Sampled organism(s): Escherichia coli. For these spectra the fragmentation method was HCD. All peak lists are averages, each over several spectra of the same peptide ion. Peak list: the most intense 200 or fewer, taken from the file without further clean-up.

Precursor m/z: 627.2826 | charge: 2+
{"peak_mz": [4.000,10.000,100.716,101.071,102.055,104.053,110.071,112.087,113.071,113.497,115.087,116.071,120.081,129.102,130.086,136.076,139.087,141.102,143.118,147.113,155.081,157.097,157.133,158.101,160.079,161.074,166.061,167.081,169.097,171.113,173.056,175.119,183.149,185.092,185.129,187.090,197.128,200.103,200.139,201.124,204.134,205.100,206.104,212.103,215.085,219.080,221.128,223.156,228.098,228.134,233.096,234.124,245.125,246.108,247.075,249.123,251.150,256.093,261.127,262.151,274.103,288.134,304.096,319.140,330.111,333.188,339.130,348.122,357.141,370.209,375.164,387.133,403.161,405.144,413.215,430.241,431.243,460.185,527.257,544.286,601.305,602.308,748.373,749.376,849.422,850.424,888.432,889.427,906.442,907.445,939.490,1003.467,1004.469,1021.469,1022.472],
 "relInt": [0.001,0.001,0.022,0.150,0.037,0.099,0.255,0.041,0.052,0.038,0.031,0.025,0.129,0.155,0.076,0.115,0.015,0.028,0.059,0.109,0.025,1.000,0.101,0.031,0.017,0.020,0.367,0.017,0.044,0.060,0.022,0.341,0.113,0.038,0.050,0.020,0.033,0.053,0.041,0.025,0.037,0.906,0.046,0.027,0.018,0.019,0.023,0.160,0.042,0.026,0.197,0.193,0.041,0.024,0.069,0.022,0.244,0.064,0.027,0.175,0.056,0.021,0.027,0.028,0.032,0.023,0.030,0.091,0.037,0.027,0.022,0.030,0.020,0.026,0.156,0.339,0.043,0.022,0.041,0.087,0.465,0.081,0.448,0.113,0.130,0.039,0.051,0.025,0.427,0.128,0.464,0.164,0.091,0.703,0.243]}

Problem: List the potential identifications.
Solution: TMDGTFGNPASR (secure)

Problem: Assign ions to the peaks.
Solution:
m/z 205.100: a2
m/z 1021.469: y10
m/z 601.305: y6
m/z 748.373: y7
m/z 906.442: y9
m/z 175.119: y1
m/z 430.241: y4
m/z 1022.472: y10 iso1
m/z 233.096: b2
m/z 262.151: y2
m/z 1003.467: y10-18
m/z 413.215: y4-17
m/z 849.422: y8
m/z 120.081: Imm-F
m/z 907.445: y9 iso1
m/z 749.376: y7 iso1
m/z 104.053: Imm-M
m/z 348.122: b3
m/z 1004.469: y10-18 iso1
m/z 544.286: y5
m/z 602.308: y6 iso1
m/z 247.075: internal MD
m/z 256.093: internal DGT-18
m/z 274.103: internal DGT
m/z 888.432: y9-18
m/z 206.104: a2 iso1
m/z 169.097: internal PA
m/z 431.243: y4 iso1
m/z 112.087: Imm-R-17
m/z 245.125: y2-17
m/z 527.257: y5-17
m/z 850.424: y8 iso1
m/z 330.111: b3-18
m/z 387.133: b4-18
m/z 141.102: internal PA-28
m/z 319.140: internal FGN
m/z 212.103: internal NP
m/z 304.096: internal MDG
m/z 405.144: b4
m/z 889.427: y9-18 iso1
m/z 221.128: internal TF-28
m/z 333.188: y3
m/z 173.056: internal DG
m/z 249.123: internal TF
m/z 219.080: internal MD-28
m/z 215.085: b2-18

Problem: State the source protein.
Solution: Cysteine desulfurase IscS (iscS, P0A6B7), residues 28 to 39.

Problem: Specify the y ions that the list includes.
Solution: y1, y2, y3, y4, y5, y6, y7, y8, y9 and y10.

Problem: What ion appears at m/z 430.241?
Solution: The peak at m/z 430.241 is y4: the last 4 residues (PASR), charge 1+.